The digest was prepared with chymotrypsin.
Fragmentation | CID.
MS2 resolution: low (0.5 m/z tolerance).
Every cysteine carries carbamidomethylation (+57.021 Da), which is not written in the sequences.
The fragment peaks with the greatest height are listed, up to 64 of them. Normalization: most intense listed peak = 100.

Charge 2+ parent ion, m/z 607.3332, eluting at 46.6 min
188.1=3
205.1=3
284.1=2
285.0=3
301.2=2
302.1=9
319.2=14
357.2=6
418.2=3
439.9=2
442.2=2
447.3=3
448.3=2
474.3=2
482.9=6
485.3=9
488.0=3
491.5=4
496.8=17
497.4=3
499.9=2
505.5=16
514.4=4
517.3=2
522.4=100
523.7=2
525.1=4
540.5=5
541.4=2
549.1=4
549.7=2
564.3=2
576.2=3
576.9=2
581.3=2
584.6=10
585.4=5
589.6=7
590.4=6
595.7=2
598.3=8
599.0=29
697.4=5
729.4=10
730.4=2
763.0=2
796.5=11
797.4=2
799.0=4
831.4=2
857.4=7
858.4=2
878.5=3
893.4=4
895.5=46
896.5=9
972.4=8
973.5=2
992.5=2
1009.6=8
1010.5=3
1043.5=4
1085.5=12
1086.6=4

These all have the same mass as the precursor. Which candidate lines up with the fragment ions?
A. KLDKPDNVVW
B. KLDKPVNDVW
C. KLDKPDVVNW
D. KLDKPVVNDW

The peptide is KLDKPDVVNW (C). The b and y ions that match come to 11 for A, 9 for B, 16 for C and 10 for D.

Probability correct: 99%
Peak identities: 895.5 b8, 505.5 b9++, 319.2 y2, 1085.5 y9, 796.5 b7, 729.4 y6, 896.5 b8 13C, 302.1 y2-NH3, 485.3 b4, 1009.6 b9, 972.4 y8, 598.3 precursor-H2O++, 857.4 y7, 357.2 b3, 697.4 b6, 1086.6 y9 13C, 188.1 y1-NH3, 1010.5 b9 13C, 205.1 y1, 418.2 y3, 878.5 b8-NH3, 797.4 b7 13C, 992.5 b9-NH3, 564.3 b5-H2O, 973.5 y8 13C, 730.4 y6 13C, 301.2 y2-H2O, 517.3 y4, 858.4 y7 13C